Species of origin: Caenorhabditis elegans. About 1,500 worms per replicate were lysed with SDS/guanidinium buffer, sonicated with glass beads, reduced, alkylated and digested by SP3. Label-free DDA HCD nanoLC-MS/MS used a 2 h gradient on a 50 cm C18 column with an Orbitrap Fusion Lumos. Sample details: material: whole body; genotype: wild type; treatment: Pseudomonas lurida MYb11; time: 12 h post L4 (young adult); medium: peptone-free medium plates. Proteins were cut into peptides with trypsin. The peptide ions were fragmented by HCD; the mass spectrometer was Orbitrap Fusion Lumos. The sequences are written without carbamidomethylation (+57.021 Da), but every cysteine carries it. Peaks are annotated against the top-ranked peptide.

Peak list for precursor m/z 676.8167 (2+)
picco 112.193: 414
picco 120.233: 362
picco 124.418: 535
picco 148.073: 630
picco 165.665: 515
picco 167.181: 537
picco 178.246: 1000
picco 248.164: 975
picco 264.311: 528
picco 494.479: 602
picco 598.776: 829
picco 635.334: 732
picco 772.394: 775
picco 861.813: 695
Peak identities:
y2: 248.164
y10(2+): 598.776
y6: 635.334
y7: 772.394
Proposed sequence: GVTCYHSSNVTK
Match confidence: 0.90
Could also be: -
PTMs: only the fixed ones
Elemental formula: C56H89N17O20S
Theoretical neutral mass: 1351.6190 Da
Mass error: -0.1 ppm
Backbone bonds with an ion: 4 of 11
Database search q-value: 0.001
Species: Caenorhabditis elegans
Residues the ladder does not order: G1-V2, T3-Y5, S7-V10, T11-K12